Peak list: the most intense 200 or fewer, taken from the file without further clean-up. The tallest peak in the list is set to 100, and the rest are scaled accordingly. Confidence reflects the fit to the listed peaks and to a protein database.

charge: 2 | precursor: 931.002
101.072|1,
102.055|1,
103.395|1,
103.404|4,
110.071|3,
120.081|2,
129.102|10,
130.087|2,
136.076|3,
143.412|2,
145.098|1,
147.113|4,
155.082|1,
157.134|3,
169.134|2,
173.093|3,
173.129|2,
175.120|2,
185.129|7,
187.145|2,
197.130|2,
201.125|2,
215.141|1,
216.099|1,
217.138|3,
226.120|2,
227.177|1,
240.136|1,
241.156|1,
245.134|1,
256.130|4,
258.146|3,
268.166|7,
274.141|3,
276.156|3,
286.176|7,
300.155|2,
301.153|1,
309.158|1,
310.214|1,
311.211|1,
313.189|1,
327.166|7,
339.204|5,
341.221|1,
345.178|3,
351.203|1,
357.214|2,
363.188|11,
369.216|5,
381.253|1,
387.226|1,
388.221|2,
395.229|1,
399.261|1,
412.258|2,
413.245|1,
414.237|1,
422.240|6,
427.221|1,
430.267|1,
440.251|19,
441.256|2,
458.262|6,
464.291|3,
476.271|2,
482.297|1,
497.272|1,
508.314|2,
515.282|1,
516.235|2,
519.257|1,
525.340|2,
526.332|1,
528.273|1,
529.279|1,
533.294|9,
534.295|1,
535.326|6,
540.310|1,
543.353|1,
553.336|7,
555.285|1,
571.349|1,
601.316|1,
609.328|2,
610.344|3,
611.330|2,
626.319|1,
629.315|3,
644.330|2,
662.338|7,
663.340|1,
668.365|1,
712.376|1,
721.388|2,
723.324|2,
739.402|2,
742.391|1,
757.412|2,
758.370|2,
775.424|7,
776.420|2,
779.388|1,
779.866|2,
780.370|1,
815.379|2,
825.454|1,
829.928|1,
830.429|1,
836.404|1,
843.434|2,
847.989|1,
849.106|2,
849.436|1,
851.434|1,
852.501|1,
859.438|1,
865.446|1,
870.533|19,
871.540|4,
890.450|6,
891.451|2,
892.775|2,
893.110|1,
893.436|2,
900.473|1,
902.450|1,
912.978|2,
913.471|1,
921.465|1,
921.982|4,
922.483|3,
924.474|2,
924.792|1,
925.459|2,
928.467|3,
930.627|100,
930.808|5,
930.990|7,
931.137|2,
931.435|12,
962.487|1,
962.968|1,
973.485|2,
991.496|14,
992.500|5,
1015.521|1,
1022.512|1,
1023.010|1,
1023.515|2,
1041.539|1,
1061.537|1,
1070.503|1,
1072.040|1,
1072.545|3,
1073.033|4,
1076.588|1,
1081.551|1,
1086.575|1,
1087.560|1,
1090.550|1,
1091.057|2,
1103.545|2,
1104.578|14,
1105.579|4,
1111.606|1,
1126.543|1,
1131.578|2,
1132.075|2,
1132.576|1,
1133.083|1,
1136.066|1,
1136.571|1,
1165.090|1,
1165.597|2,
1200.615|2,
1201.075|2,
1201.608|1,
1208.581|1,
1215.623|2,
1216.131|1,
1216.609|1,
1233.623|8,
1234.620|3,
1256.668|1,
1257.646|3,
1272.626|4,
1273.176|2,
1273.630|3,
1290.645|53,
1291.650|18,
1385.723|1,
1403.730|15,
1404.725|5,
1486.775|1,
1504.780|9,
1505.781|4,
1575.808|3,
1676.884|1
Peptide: IATATIGELTDIEGISEK
Match confidence: very strong
Modifications: none
Chemical formula: C80H137N19O31
Calculated mass: 1859.9728 Da
Explained intensity: 49%
Bonds covered: 16 of 17
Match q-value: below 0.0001
From protein: DNA repair and recombination protein RadA (radA, P0CW59)
Taxon: Methanococcus maripaludis
Precursor neutral mass: 1859.989 Da
Peak identities: [(147.113, "y1"), (276.156, "y2"), (363.188, "y3"), (476.271, "y4"), (533.294, "y5"), (662.338, "y6"), (775.424, "y7"), (890.450, "y8"), (991.496, "y9"), (1104.578, "y10"), (1233.623, "y11"), (1290.645, "y12"), (1403.730, "y13"), (1504.780, "y14"), (1575.808, "y15"), (185.129, "b2"), (286.176, "b3"), (357.214, "b4"), (458.262, "b5"), (571.349, "b6"), (757.412, "b8"), (1086.575, "b11"), (1385.723, "b14"), (129.102, "y1-H2O"), (130.087, "y1-NH3"), (258.146, "y2-H2O"), (345.178, "y3-H2O"), (515.282, "y5-H2O"), (644.330, "y6-H2O"), (973.485, "y9-H2O"), (1087.560, "y10-NH3"), (1215.623, "y11-H2O"), (1272.626, "y12-H2O"), (1486.775, "y14-H2O"), (829.928, "y16-H2O^2+"), (865.446, "y17-H2O^2+"), (268.166, "b3-H2O"), (339.204, "b4-H2O"), (440.251, "b5-H2O"), (553.336, "b6-H2O"), (739.402, "b8-H2O"), (157.134, "a2"), (430.267, "a5"), (543.353, "a6"), (930.990, "precursor^2+"), (145.098, "int(AT-CO)"), (155.082, "int(AT-H2O)"), (173.093, "int(AT)"), (173.129, "int(IS-CO)"), (187.145, "int(TI-CO)"), (197.130, "int(TI-H2O)"), (201.125, "int(IS)"), (215.141, "int(TI)"), (256.130, "int(TAT-H2O)"), (274.141, "int(TAT)"), (300.155, "int(IGE)"), (387.226, "int(TATI)"), (102.055, "Imm-E"), (441.256, "b5-H2O 13C"), (534.295, "y5 13C"), (663.340, "y6 13C"), (830.429, "y16-H2O^2+ 13C"), (891.451, "y8 13C"), (992.500, "y9 13C"), (1105.579, "y10 13C"), (1234.620, "y11 13C"), (1273.630, "y12-H2O 13C"), (1291.650, "y12 13C"), (1404.725, "y13 13C"), (1505.781, "y14 13C")]

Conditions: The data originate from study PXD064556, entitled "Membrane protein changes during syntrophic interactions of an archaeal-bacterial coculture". Species in the dataset: Nitratidesulfovibrio vulgaris str. Hildenborough and Methanococcus maripaludis S2. Sample conditions: treatment: monoculture; material: whole cells; medium: CCMA medium, anaerobic, 37 °C; time: stationary phase. The sample was digested using trypsin. The instrument was Orbitrap Exploris 480, and the fragmentation method was HCD.